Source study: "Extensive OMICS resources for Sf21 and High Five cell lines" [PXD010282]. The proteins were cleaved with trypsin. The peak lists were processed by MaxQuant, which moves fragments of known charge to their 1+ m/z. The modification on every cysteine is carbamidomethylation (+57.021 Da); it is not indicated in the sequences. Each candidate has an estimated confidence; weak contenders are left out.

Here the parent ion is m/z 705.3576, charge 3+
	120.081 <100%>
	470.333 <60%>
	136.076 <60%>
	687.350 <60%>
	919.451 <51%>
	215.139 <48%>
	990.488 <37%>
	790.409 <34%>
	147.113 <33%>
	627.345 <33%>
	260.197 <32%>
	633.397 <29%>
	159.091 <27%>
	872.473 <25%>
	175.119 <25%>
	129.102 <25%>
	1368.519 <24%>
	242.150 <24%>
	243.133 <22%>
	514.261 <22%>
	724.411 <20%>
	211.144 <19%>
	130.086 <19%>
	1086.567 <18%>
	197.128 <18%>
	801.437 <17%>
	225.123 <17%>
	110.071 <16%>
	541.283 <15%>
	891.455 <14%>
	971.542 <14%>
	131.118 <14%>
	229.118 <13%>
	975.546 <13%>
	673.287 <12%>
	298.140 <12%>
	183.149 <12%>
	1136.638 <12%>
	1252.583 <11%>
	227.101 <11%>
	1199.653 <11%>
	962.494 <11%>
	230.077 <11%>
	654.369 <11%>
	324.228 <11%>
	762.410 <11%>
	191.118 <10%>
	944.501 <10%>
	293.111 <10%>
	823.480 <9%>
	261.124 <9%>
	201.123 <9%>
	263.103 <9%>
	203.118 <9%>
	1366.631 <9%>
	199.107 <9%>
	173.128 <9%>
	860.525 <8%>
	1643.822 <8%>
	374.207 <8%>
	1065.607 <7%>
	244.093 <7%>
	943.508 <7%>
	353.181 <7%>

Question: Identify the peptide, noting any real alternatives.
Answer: ELLDPEAM(+15.99)LDVAFLTQHR
Posterior probability: 0.99

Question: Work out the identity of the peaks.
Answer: 175.119 y1; 541.283 y4; 654.369 y5; 801.437 y6; 872.473 y7; 971.542 y8; 1086.567 y9; 1199.653 y10; 1643.822 y14; 243.133 b2; 225.123 b2-H2O; 215.139 a2; 298.140 int PEA; 673.287 int PEAM(+15.99)LD; 110.071 immonium H; 120.081 immonium F

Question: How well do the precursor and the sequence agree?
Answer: m/z (calc) = 705.3577; error = -0.2 ppm.

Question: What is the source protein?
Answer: Exosome complex component RRP4 (LOC118262626, A0A2H1W0G5, Spodoptera frugiperda), residues 275 to 292.

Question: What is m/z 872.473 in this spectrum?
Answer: The peak at m/z 872.473 comes from y7, that is, the last 7 residues (AFLTQHR), charge 1+.

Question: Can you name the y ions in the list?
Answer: y1, y4, y5, y6, y7, y8, y9, y10 and y14.